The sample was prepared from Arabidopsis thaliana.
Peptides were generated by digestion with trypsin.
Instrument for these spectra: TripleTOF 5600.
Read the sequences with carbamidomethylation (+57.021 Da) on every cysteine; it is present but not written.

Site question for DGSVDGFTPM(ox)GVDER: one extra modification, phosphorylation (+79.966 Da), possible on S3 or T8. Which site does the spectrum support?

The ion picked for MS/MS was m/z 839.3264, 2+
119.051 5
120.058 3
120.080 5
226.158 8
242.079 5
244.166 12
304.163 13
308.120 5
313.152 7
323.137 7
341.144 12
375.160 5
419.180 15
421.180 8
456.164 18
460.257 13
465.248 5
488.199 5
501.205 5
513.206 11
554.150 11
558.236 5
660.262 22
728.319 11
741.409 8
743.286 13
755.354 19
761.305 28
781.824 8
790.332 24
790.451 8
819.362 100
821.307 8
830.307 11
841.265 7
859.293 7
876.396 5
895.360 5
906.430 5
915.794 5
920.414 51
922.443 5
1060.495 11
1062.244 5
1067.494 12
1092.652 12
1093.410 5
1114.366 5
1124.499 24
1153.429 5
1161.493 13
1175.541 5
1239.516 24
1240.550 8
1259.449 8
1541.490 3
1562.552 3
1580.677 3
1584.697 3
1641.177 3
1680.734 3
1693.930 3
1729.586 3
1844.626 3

DGS(ph)VDGFTPM(ox)GVDER, modified at S3. Looking at y8+ at 920.414, y10+ at 1124.499 and y11+ at 1239.516, the match is with S3, not with T8.

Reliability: 0.99
Peak annotations: 304.16 is y2+, 819.36 is y7+, 920.41 is y8+, 1067.49 is y9+, 1124.50 is y10+, 1239.52 is y11+, 781.82 is y14++, 554.15 is b5+, 859.29 is b8+, 1259.45 is b12+, 242.08 is b3-H3PO4+, 341.14 is b4-H3PO4+, 456.16 is b5-H3PO4+, 660.26 is b7-H3PO4+, 761.31 is b8-H3PO4+, 841.27 is b8-H2O+, 1161.49 is b12-H3PO4+, 790.33 is precursor-H3PO4++, 830.31 is precursor-H2O++, 120.08 is imm. F